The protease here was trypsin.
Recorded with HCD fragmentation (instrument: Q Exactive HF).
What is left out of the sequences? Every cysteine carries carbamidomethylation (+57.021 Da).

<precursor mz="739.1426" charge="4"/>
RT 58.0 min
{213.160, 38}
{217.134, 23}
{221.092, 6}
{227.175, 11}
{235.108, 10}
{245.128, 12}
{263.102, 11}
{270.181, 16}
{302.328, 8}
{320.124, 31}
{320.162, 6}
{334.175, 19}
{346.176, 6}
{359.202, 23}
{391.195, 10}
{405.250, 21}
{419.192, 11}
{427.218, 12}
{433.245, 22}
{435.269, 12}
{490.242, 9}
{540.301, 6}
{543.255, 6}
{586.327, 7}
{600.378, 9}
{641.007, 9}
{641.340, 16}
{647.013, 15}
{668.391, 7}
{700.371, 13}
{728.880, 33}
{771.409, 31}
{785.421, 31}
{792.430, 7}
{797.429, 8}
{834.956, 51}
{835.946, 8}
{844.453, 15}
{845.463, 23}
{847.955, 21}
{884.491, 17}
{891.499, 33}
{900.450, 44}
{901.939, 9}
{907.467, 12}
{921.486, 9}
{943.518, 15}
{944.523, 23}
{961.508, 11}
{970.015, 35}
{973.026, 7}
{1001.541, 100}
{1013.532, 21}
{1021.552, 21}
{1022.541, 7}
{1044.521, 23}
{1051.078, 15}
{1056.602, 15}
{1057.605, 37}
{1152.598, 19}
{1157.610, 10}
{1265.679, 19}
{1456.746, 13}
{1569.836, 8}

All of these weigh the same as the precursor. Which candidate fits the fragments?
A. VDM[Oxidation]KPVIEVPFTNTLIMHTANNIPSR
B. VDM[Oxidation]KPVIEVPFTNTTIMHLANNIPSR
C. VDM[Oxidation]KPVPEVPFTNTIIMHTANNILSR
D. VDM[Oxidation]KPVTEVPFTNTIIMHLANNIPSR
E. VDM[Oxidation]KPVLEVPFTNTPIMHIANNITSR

It is D, VDM[Oxidation]KPVTEVPFTNTIIMHLANNIPSR. A count of matched b and y ions gives 7 for A, 10 for B, 2 for C, 13 for D and 2 for E.

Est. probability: 90%
Fragment matches: 970.015 y17++, 771.409 y7+, 359.202 y3+, 847.955 y15++, 1021.552 y9+, 1265.679 y11+, 1152.598 y10+, 884.491 y8+, 647.013 y17+++, 700.371 y6+, 245.128 y2-NH3+, 427.218 int(PVTE), 961.508 y17-NH3++, 921.486 y16++, 797.429 y14++, 586.327 y5+, 346.176 int(PFT)
Probably co-isolated: DFGVLVEDAGIALR, charge 2, m/z 737.90; its peaks: 263.102 b2+, 320.124 b3+, 419.192 b4+, 600.378 y6+, 844.453 y8+, 943.518 y9+, 1056.602 y10+